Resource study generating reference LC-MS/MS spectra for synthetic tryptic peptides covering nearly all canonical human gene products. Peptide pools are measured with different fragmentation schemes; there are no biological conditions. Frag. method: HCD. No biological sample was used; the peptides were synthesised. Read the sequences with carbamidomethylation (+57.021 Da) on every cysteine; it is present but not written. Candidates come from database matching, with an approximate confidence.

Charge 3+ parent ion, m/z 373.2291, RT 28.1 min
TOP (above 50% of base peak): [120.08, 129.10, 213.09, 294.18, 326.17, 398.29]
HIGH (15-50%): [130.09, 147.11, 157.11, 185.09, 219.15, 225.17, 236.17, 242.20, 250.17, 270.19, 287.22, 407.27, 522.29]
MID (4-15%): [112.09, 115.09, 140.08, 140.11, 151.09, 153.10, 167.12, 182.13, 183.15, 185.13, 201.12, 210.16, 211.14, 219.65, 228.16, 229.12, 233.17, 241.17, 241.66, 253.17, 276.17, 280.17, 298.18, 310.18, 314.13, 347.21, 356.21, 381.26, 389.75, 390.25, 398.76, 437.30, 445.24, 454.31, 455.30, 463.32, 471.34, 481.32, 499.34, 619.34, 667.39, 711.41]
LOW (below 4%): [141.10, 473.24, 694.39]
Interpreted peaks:
mz,ion
112.09,Imm-R-NH3
120.08,Imm-F
129.10,y1-H2O
130.09,y1-NH3
147.11,y1
185.09,int PD-CO
201.12,int DL-CO
213.09,int PD
229.12,int DL
241.17,b4-H2O++
241.66,b4-NH3++
242.20,a2
250.17,b4++
253.17,b2-NH3
270.19,b2
276.17,y2-H2O
294.18,y2
310.18,y5++
314.13,int TPD
326.17,int PDL
347.21,b6-H2O++
356.21,b6++
381.26,b3-NH3
398.29,b3
471.34,a4
473.24,int PDLF
481.32,b4-H2O
499.34,b4
522.29,y4
619.34,y5
694.39,b6-NH3
711.41,b6
Interpretation: RLKTPDLFK (prob. 99%)
Explained intensity: 71%
Backbone bonds with an ion: 7 of 8